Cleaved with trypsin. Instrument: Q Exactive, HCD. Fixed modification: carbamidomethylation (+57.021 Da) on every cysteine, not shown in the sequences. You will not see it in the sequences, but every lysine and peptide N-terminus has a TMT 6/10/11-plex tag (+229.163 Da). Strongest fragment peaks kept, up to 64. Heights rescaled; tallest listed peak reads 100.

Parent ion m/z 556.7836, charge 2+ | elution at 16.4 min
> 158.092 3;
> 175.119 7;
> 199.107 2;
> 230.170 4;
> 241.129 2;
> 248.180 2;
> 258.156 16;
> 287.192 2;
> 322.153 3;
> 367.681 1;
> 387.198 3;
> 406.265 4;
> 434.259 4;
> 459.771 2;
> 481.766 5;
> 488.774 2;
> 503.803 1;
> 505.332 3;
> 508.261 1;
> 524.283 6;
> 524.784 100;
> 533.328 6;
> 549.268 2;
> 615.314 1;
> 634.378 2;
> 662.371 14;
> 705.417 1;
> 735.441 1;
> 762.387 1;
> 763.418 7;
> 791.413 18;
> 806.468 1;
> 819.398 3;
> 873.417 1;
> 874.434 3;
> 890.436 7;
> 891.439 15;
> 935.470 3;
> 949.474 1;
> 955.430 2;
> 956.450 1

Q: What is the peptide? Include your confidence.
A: GFVEEM[Oxidation]R (confidence 0.99)

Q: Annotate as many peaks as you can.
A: 158.092 y(1)-NH3, 175.119 y(1), 230.170 cleaved tag, 258.156 y(2)-CH4SO, 287.192 b(1), 322.153 y(2), 387.198 y(3)-CH4SO, 406.265 a(2), 434.259 b(2), 505.332 a(3), 524.784 p-CH4SO++, 533.328 b(3), 634.378 a(4), 662.371 b(4), 763.418 a(5), 791.413 b(5)

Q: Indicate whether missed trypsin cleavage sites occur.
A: Zero missed sites.

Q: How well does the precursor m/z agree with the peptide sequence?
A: -0.8 ppm, based on a calculated m/z of 556.7840.

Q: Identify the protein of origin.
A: Heme oxygenase 1, chloroplastic (HO1, O48782), residues 73 to 79; number of other genes with the same peptide: 7.

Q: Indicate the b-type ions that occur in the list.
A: b1, b2, b3, b4 and b5.